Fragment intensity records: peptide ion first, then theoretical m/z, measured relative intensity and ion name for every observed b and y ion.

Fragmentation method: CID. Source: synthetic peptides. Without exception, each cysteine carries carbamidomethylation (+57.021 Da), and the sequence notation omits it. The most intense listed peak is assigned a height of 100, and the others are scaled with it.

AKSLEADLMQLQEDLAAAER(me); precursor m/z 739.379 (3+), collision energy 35
• pic 287.171 intensité 1 "b3"
• pic 300.671 intensité 2 "b6²⁺"
• pic 318.177 intensité 15 "y2"
• pic 358.185 intensité 1 "b7²⁺"
• pic 389.214 intensité 39 "y3"
• pic 400.255 intensité 2 "b4"
• pic 414.727 intensité 2 "b8²⁺"
• pic 444.725 intensité 1 "y8²⁺"
• pic 460.251 intensité 100 "y4"
• pic 508.754 intensité 16 "y9²⁺"
• pic 529.298 intensité 11 "b5"
• pic 531.289 intensité 88 "y5"
• pic 544.276 intensité 8 "b10²⁺"
• pic 565.296 intensité 17 "y10²⁺"
• pic 600.335 intensité 21 "b6"
• pic 600.818 intensité 17 "b11²⁺"
• pic 629.325 intensité 27 "y11²⁺"
• pic 644.373 intensité 28 "y6"
• pic 664.848 intensité 46 "b12²⁺"
• pic 694.846 intensité 10 "y12²⁺"
• pic 715.362 intensité 10 "b7"
• pic 729.369 intensité 35 "b13²⁺"
• pic 751.388 intensité 3 "y13²⁺"
• pic 759.400 intensité 56 "y7"
• pic 786.882 intensité 45 "b14²⁺"
• pic 808.901 intensité 6 "y14²⁺"
• pic 828.446 intensité 16 "b8"
• pic 843.424 intensité 53 "b15²⁺"
• pic 844.420 intensité 15 "y15²⁺"
• pic 878.943 intensité 68 "b16²⁺"
• pic 888.442 intensité 64 "y8"
• pic 908.941 intensité 6 "y16²⁺"
• pic 914.461 intensité 39 "b17²⁺"
• pic 949.980 intensité 25 "b18²⁺"
• pic 959.487 intensité 20 "b9"
• pic 965.483 intensité 2 "y17²⁺"
• pic 1008.999 intensité 2 "y18²⁺"
• pic 1014.501 intensité 14 "b19²⁺"
• pic 1016.501 intensité 35 "y9"
• pic 1073.046 intensité 5 "y19²⁺"
• pic 1087.545 intensité 21 "b10"
• pic 1129.585 intensité 13 "y10"
• pic 1200.629 intensité 15 "b11"
• pic 1257.643 intensité 4 "y11"
• pic 1328.688 intensité 2 "b12"

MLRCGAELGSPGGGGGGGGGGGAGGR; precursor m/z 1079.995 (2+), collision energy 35
• pic 360.199 intensité 2 "y4"
• pic 401.233 intensité 13 "b3"
• pic 417.220 intensité 4 "y5"
• pic 465.710 intensité 2 "y14²⁺"
• pic 474.242 intensité 7 "y6"
• pic 531.263 intensité 8 "y7"
• pic 542.748 intensité 1 "y16²⁺"
• pic 561.264 intensité 8 "b4"
• pic 586.264 intensité 2 "y17²⁺"
• pic 588.285 intensité 9 "y8"
• pic 614.774 intensité 2 "y18²⁺"
• pic 618.285 intensité 4 "b5"
• pic 643.803 intensité 2 "b13²⁺"
• pic 645.306 intensité 10 "y9"
• pic 671.316 intensité 1 "y19²⁺"
• pic 672.313 intensité 5 "b14²⁺"
• pic 689.322 intensité 17 "b6"
• pic 700.824 intensité 2 "b15²⁺"
• pic 702.328 intensité 15 "y10"
• pic 729.335 intensité 3 "b16²⁺"
• pic 735.838 intensité 5 "y20²⁺"
• pic 757.846 intensité 3 "b17²⁺"
• pic 759.349 intensité 13 "y11"
• pic 786.356 intensité 1 "b18²⁺"
• pic 799.867 intensité 4 "y22²⁺"
• pic 814.867 intensité 3 "b19²⁺"
• pic 816.371 intensité 18 "y12"
• pic 818.365 intensité 98 "b7"
• pic 843.378 intensité 3 "b20²⁺"
• pic 871.888 intensité 3 "b21²⁺"
• pic 873.392 intensité 16 "y13"
• pic 879.882 intensité 3 "y23²⁺"
• pic 900.399 intensité 1 "b22²⁺"
• pic 930.414 intensité 22 "y14"
• pic 931.449 intensité 32 "b8"
• pic 935.918 intensité 2 "b23²⁺"
• pic 957.933 intensité 10 "y24²⁺"
• pic 964.429 intensité 2 "b24²⁺"
• pic 987.435 intensité 18 "y15"
• pic 988.470 intensité 35 "b9"
• pic 992.939 intensité 2 "b25²⁺"
• pic 1014.475 intensité 14 "y25²⁺"
• pic 1084.488 intensité 12 "y16"
• pic 1171.520 intensité 28 "y17"
• pic 1172.555 intensité 20 "b11"
• pic 1228.541 intensité 73 "y18"
• pic 1229.577 intensité 51 "b12"
• pic 1286.598 intensité 15 "b13"
• pic 1341.625 intensité 100 "y19"
• pic 1343.620 intensité 27 "b14"
• pic 1400.641 intensité 10 "b15"
• pic 1457.662 intensité 8 "b16"
• pic 1470.668 intensité 18 "y20"
• pic 1514.684 intensité 7 "b17"
• pic 1541.705 intensité 8 "y21"
• pic 1571.705 intensité 8 "b18"
• pic 1598.727 intensité 18 "y22"
• pic 1628.727 intensité 7 "b19"
• pic 1685.748 intensité 6 "b20"
• pic 1742.770 intensité 8 "b21"
• pic 1758.757 intensité 17 "y23"
• pic 1799.791 intensité 4 "b22"
• pic 1870.828 intensité 3 "b23"
• pic 1984.871 intensité 7 "b25"

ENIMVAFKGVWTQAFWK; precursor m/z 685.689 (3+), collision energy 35
• pic 240.634 intensité 1 "y3²⁺"
• pic 244.093 intensité 7 "b2"
• pic 276.152 intensité 1 "y4²⁺"
• pic 333.192 intensité 5 "y2"
• pic 340.182 intensité 4 "y5²⁺"
• pic 357.177 intensité 7 "b3"
• pic 390.706 intensité 2 "y6²⁺"
• pic 467.247 intensité 13 "b8²⁺"
• pic 480.261 intensité 7 "y3"
• pic 483.745 intensité 15 "y7²⁺"
• pic 488.217 intensité 6 "b4"
• pic 533.279 intensité 5 "y8²⁺"
• pic 545.292 intensité 11 "b10²⁺"
• pic 551.298 intensité 24 "y4"
• pic 561.790 intensité 6 "y9²⁺"
• pic 587.286 intensité 14 "b5"
• pic 625.838 intensité 13 "y10²⁺"
• pic 638.331 intensité 8 "b11²⁺"
• pic 658.323 intensité 21 "b6"
• pic 679.356 intensité 7 "y5"
• pic 699.372 intensité 32 "y11²⁺"
• pic 734.890 intensité 94 "y12²⁺"
• pic 752.884 intensité 2 "b13²⁺"
• pic 780.404 intensité 24 "y6"
• pic 784.425 intensité 96 "y13²⁺"
• pic 788.403 intensité 7 "b14²⁺"
• pic 805.391 intensité 7 "b7"
• pic 849.945 intensité 100 "y14²⁺"
• pic 861.937 intensité 4 "b15²⁺"
• pic 906.487 intensité 46 "y15²⁺"
• pic 933.486 intensité 2 "b8"
• pic 954.977 intensité 7 "b16²⁺"
• pic 963.508 intensité 4 "y16²⁺"
• pic 966.483 intensité 22 "y7"
• pic 990.508 intensité 2 "b9"
• pic 1089.576 intensité 5 "b10"
• pic 1122.573 intensité 4 "y9"
• pic 1275.655 intensité 1 "b11"

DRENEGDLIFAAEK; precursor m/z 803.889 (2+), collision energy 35
• pic 272.135 intensité 2 "b2"
• pic 276.155 intensité 3 "y2"
• pic 347.193 intensité 9 "y3"
• pic 401.178 intensité 2 "b3"
• pic 418.230 intensité 14 "y4"
• pic 465.202 intensité 2 "b8²⁺"
• pic 515.221 intensité 4 "b4"
• pic 521.744 intensité 4 "b9²⁺"
• pic 546.782 intensité 2 "y10²⁺"
• pic 565.298 intensité 33 "y5"
• pic 595.278 intensité 11 "b10²⁺"
• pic 603.804 intensité 2 "y11²⁺"
• pic 630.796 intensité 5 "b11²⁺"
• pic 644.263 intensité 14 "b5"
• pic 666.315 intensité 3 "b12²⁺"
• pic 668.325 intensité 3 "y12²⁺"
• pic 678.382 intensité 11 "y6"
• pic 701.285 intensité 12 "b6"
• pic 730.836 intensité 3 "b13²⁺"
• pic 746.376 intensité 100 "y13²⁺"
• pic 791.466 intensité 25 "y7"
• pic 816.312 intensité 44 "b7"
• pic 906.493 intensité 2 "y8"
• pic 929.396 intensité 22 "b8"
• pic 963.515 intensité 14 "y9"
• pic 1042.480 intensité 65 "b9"
• pic 1092.557 intensité 4 "y10"
• pic 1189.548 intensité 35 "b10"
• pic 1206.600 intensité 3 "y11"
• pic 1260.585 intensité 33 "b11"
• pic 1331.623 intensité 13 "b12"
• pic 1335.643 intensité 3 "y12"
• pic 1460.665 intensité 10 "b13"